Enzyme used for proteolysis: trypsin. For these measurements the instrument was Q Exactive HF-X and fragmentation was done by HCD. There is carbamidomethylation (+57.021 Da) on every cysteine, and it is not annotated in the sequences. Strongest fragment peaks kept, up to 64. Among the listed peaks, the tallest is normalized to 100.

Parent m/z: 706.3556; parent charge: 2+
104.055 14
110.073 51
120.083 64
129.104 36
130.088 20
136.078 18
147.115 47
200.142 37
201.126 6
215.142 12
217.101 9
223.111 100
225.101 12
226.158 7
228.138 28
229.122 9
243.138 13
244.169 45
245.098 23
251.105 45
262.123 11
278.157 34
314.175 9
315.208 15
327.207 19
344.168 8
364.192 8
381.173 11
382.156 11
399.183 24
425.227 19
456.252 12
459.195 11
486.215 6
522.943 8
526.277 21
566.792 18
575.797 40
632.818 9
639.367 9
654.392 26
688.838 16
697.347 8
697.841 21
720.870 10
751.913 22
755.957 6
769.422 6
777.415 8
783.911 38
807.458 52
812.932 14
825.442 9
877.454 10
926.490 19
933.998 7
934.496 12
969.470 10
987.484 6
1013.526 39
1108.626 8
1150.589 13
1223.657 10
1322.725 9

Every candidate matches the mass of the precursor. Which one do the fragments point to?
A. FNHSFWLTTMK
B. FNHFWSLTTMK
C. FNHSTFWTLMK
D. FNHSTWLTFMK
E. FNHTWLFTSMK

Final answer: D, FNHSTWLTFMK.

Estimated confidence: near certain
Annotated peaks:
m/z 104.055: imm(M)
m/z 110.073: imm(H)
m/z 120.083: imm(F)
m/z 129.104: y1-H2O
m/z 130.088: y1-NH3
m/z 147.115: y1
m/z 215.142: LT internal
m/z 225.101: HS internal
m/z 245.098: b2-NH3
m/z 262.123: b2
m/z 278.157: y2
m/z 381.173: b3-H2O
m/z 382.156: b3-NH3
m/z 399.183: b3
m/z 425.227: y3
m/z 486.215: b4
m/z 526.277: y4
m/z 566.792: y9-H2O²⁺
m/z 575.797: y9²⁺
m/z 632.818: y10²⁺
m/z 639.367: y5
m/z 697.347: precursor-H2O²⁺
m/z 697.841: precursor-NH3²⁺
m/z 825.442: y6
m/z 926.490: y7
m/z 969.470: b8-H2O
m/z 987.484: b8
m/z 1013.526: y8
m/z 1150.589: y9
Likely co-fragmented peptide: SYLEALNDGAWKDPEIAPK [z=3] - y2 244.169, b2 251.105, y3 315.208, b3 364.192, y6 654.392, y7 769.422